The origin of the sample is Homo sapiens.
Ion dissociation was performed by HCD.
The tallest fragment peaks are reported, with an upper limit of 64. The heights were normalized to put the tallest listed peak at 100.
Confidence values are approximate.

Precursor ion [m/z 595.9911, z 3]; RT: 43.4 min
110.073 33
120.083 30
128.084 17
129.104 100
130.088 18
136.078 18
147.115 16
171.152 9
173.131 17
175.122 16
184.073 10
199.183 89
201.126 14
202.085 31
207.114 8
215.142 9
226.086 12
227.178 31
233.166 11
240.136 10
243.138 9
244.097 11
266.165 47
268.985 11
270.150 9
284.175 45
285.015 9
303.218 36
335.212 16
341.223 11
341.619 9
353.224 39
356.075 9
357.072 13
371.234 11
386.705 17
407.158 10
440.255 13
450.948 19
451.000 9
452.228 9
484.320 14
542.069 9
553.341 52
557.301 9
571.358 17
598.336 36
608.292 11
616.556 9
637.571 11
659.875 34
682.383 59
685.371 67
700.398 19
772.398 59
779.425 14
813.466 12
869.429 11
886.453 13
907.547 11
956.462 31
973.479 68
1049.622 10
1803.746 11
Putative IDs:
1. TRLLESISNSSSNIHK | 98%
Calculated mass: 1784.9381 Da; Precursor error: +7.5 ppm; Cleavages seen: 9 of 15; Neutral mass: 1784.951 Da
Peak assignments: y1-H2O (129.104) | y9 (973.479) | y6 (685.371) | b6-H2O (682.383) | y7 (772.398) | y2-H2O (266.165) | y2 (284.175) | b3-H2O (353.224) | y5 (598.336) | Imm-H (110.073) | y9-NH3 (956.462) | b6 (700.398) | y1-NH3 (130.088) | y7²⁺ (386.705) | y1 (147.115) | b4 (484.320) | y8 (886.453) | y8-NH3 (869.429) | int(SNIH) (452.228)